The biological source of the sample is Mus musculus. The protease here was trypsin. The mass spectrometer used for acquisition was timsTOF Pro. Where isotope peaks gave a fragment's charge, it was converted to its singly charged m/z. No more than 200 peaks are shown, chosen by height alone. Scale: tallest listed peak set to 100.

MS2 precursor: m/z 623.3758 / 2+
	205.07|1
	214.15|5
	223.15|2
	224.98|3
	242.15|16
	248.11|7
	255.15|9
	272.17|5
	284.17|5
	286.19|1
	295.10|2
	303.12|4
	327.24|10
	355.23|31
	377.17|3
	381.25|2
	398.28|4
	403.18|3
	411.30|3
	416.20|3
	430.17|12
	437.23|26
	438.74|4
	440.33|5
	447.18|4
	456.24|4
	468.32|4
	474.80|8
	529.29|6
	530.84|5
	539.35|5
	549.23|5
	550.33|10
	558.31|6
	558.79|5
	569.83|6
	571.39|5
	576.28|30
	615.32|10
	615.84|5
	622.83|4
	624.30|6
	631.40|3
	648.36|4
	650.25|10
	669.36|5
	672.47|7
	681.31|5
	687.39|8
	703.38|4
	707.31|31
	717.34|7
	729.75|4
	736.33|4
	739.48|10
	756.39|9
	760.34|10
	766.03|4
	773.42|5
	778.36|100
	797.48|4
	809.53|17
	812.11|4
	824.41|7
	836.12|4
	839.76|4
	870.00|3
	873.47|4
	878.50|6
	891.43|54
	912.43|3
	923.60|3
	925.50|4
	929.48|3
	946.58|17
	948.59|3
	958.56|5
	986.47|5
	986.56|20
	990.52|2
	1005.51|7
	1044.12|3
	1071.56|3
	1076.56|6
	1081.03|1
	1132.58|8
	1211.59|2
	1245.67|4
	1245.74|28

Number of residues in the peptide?
Residue count: 10.

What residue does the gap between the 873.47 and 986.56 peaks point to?
The two peaks differ by 113.09; this matches leucine or isoleucine (L/I), residue mass 113.08.

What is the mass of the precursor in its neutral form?
The expression (m/z − 1.00728) × 2 evaluates to 1244.737 Da.

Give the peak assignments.
- 1245.74: precursor
- 437.23: b3
- 986.56: b8
- 809.53: y7
- 946.58: y8
- 550.33: b9++
- 756.39: b6-H2O
- 672.47: y6
- 669.36: b5-H2O
- 958.56: a8
- 272.17: a2
- 873.47: b7

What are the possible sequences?
WLHHLSVLLK
Confidence: 0.98

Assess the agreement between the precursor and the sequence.
Error in ppm: -1.9 (calculated m/z 623.3770).

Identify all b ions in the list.
b3, b7, b8 and b9.